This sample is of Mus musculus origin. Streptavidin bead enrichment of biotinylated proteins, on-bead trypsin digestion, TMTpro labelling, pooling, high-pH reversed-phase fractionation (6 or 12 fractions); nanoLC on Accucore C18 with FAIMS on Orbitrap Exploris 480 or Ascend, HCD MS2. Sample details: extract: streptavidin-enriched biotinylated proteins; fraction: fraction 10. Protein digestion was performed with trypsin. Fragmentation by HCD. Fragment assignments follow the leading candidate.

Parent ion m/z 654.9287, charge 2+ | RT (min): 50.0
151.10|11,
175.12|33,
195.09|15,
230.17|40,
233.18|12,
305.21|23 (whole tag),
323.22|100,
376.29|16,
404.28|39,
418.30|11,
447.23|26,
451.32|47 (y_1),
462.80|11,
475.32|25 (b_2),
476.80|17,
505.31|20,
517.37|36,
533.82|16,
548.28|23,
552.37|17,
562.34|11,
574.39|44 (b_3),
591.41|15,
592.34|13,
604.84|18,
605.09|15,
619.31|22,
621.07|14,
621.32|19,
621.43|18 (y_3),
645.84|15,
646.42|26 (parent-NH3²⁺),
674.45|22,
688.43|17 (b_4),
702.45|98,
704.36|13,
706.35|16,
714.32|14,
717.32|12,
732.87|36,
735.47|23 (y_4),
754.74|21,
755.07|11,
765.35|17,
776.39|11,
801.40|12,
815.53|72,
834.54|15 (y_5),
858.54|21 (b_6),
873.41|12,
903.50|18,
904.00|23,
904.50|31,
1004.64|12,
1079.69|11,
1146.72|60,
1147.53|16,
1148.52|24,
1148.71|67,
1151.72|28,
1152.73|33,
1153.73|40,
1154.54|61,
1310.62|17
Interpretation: [+304.2071]-GLVNGLK[+304.2071]
Certainty: 0.85
Close rivals: -
Precursor error: +0.5 ppm | Matched intensity: 16% | Protein match: Microtubule-associated protein 1A (Map1a, Q9QYR6) | Position in protein: 2642-2648 | Neutral mass: 1307.843 Da | Order not fixed by the main ion series: G1-L2, G5-L6